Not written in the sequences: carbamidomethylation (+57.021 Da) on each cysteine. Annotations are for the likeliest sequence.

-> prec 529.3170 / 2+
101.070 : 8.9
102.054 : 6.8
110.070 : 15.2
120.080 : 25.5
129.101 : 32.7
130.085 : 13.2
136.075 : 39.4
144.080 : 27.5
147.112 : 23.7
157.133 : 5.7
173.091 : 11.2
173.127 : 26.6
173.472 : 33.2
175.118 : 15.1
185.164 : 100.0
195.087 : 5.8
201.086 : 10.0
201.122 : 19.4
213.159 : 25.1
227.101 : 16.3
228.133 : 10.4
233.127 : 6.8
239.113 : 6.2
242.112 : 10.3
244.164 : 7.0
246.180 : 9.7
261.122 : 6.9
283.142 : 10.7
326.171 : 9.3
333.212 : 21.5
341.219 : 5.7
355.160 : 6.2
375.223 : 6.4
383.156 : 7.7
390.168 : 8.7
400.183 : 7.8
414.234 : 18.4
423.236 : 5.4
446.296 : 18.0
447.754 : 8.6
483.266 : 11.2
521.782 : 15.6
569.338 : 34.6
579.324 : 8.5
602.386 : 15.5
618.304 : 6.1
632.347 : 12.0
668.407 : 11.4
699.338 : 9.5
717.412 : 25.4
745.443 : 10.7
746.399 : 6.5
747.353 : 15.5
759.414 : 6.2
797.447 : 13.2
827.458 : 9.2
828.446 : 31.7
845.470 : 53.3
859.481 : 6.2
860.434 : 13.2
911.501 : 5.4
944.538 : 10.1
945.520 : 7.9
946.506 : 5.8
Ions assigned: 147.112 is y1 +K, 246.180 is y2 +V, 333.212 is y3 +S, 446.296 is y4 +I, 602.386 is y6 +GV, 717.412 is y7 +D, 845.470 is y8 +Q, 423.236 is y8²⁺, 944.538 is y9 +V, 213.159 is b2 +LV, 341.219 is b3 +Q, 129.101 is y1-H2O, 130.085 is y1-NH3, 827.458 is y8-H2O, 828.446 is y8-NH3, 414.234 is y8-H2O²⁺, 185.164 is a2, 400.183 is int(VQDG), 101.070 is imm. Q
Proposed peptide: LVQDGVISVK
Estimated confidence: 99%
Modifications: none | Elemental formula: C47H84N12O15 | Bond coverage: 8 of 9 | Measured neutral mass: 1056.619 Da

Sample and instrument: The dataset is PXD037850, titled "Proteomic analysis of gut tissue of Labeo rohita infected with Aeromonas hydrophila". Taxon: Labeo rohita. Sample conditions: material: intestine tissue; treatment: vehicle (PBS injection); time: 48 hours post infection. Cleaved with trypsin. Mass spectrometer Orbitrap Fusion, fragmentation HCD.